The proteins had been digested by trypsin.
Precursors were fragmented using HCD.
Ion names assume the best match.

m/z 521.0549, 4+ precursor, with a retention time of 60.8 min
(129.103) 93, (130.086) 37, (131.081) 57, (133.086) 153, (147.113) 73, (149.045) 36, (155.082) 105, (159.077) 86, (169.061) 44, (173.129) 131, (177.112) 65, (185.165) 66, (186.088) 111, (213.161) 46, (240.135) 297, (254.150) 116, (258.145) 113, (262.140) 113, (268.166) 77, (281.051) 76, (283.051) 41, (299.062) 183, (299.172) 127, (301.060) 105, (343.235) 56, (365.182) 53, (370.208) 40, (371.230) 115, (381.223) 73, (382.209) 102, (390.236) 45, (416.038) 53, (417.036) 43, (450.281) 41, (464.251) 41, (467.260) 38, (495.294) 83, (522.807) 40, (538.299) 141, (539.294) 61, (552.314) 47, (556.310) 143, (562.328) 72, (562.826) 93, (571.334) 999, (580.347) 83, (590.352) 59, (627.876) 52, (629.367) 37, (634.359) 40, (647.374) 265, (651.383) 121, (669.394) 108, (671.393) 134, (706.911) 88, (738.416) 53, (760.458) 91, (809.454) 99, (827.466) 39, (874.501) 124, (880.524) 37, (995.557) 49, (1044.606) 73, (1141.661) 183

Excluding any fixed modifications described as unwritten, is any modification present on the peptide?
No reportable modification.

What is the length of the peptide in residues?
21 amino acid residues.

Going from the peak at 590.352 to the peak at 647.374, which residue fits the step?
Delta = 57.022; match: glycine (G) (residue mass 57.021).

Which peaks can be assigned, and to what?
y1 = 147.11, y2 = 262.14, y3 = 390.24, y5 = 590.35, y6 = 647.37, y7 = 760.46, y8 = 874.50, y10 = 1044.61, y10++ = 522.81, y11 = 1141.66, y11++ = 571.33, y11+++ = 381.22, y12++ = 627.88, y13++ = 671.39, y14++ = 706.91, b2 = 159.08, b3 = 258.15, b4 = 371.23, b6 = 556.31, b7 = 669.39, b9 = 827.47, y1-H2O = 129.10, y1-NH3 = 130.09, y6-H2O = 629.37, y11-H2O++ = 562.33, y11-NH3++ = 562.83, b3-H2O = 240.14, b6-H2O = 538.30, b7-H2O = 651.38, b9-H2O = 809.45, a2 = 131.08, a4 = 343.24, int(PG) = 155.08, int(VL-CO) = 185.17, int(GQ) = 186.09, int(VL) = 213.16, int(LPG) = 268.17, int(LGQ) = 299.17, int(GQLA) = 370.21, int(PGLN) = 382.21, int(PGLNL) = 495.29, int(PGLNLG) = 552.31

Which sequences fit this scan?
ASVLGQLASLPGLNLGSLKDK [99%]

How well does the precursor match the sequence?
Theoretical m/z = 521.0546, thus error = +0.6 ppm.

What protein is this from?
Complexin-3 (CPLX3, Q8WVH0), residues 120 to 140.

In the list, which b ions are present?
b2, b3, b4, b6, b7 and b9.

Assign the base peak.
m/z 571.334 is assigned as y11++, that is, the last 11 residues (PGLNLGSLKDK), charge 2+.